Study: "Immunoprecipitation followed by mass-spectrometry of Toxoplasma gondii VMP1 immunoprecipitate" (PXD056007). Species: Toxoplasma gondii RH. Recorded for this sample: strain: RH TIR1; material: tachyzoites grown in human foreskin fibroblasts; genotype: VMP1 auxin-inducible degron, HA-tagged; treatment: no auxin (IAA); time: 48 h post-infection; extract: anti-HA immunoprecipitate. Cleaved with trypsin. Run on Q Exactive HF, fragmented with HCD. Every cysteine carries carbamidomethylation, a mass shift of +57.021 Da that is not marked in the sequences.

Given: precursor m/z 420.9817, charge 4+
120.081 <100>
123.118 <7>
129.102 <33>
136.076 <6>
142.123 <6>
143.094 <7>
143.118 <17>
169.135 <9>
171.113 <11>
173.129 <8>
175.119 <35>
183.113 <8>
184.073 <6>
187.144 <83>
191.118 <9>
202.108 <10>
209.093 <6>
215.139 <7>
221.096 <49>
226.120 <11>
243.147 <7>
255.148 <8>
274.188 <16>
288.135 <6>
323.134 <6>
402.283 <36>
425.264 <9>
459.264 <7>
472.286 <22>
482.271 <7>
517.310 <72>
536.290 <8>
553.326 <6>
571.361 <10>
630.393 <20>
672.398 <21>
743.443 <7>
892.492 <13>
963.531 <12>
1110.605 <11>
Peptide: TLNNKFAS[Formyl]FIDKVR
Reliability: 0.90
Alternative assignments: none close
Modified residues: formylation on S8
Elemental formula: C76H121N21O22
Explained intensity: 57%
Cleavages seen: 9 of 13
Annotation: y1 (175.12), y2 (274.19), y3 (402.28), y4 (517.31), y5 (630.39), y7 (892.49), y8 (963.53), y8^2 (482.27), y9 (1110.61), b2 (215.14), a2 (187.14), int NK (243.15), imm(F) (120.08)